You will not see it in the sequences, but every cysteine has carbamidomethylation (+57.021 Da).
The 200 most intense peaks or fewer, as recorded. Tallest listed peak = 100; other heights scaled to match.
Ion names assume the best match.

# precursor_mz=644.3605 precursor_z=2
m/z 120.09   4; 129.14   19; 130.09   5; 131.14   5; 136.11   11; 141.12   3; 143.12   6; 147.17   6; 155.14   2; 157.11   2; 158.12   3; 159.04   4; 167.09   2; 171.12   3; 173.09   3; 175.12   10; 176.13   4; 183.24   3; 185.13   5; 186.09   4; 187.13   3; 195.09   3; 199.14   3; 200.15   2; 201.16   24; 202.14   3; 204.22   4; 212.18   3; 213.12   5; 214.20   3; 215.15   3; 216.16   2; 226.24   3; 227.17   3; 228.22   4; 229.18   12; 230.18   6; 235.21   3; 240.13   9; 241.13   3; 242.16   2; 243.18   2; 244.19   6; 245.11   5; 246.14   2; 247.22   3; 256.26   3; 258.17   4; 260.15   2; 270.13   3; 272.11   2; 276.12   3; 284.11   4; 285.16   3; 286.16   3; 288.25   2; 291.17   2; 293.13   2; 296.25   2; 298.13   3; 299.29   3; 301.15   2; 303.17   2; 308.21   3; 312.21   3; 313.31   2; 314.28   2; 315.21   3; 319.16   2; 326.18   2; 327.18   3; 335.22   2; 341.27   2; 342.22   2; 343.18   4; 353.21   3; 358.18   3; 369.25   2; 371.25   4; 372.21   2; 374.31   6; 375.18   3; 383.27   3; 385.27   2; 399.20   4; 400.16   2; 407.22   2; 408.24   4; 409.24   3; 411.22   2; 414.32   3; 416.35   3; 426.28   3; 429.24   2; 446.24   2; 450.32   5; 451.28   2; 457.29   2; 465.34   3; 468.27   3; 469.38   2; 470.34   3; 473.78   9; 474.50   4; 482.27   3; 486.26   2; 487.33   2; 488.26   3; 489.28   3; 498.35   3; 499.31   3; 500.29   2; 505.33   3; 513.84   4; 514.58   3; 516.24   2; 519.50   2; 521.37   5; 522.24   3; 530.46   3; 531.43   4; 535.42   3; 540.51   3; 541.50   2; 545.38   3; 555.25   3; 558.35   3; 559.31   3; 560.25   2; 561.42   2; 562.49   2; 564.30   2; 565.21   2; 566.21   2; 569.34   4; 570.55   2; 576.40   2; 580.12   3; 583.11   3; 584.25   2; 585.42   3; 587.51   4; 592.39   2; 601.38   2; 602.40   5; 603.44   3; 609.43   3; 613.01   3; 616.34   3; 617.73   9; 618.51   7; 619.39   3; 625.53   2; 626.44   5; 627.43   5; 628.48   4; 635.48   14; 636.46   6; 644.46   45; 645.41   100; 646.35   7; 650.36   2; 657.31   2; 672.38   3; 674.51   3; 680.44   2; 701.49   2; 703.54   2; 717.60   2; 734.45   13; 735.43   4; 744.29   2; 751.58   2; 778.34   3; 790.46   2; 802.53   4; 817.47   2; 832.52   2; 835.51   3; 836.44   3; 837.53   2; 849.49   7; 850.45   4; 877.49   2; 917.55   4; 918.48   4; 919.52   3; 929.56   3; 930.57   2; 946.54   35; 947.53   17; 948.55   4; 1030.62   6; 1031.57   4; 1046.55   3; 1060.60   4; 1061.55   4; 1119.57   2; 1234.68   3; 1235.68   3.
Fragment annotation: 129.14: y1-H2O, 635.48: prec-H2O²⁺, 240.13: b2-H2O, 1030.62: y10, 374.31: y4, 147.17: y1, 602.40: y6, 371.25: b3, 917.55: y9, 587.51: b5, 1031.57: y10 13C, 204.22: y2, 343.18: a3, 258.17: b2, 802.53: y8, 569.34: b5-H2O, 489.28: y5, 580.12: y11²⁺, 299.29: y3-H2O, 468.27: b4-H2O, 353.21: b3-H2O, 701.49: y7, 486.26: b4
Peptide call: EKLDTVLDGLGK
Reliability: 95%
Alternative assignments: none in contention
Modifications: none
Chemical formula: C56H98N14O20
Monoisotopic mass: 1286.7082 Da
Cleavages seen: 10 of 11
From protein: COMM domain-containing protein (A0A913WSZ4)
Location: 178-189
Order not fixed by the main ion series: G9-L10

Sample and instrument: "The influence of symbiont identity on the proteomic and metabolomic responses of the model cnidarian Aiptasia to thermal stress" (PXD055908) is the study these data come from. Species of origin: Exaiptasia diaphana. Conditions of this sample: material: host tissue fraction (symbionts removed). The proteins underwent trypsin digestion. Instrument used: Orbitrap Fusion Lumos. Fragmentation used: HCD. Fragment tolerance: 0.5 m/z.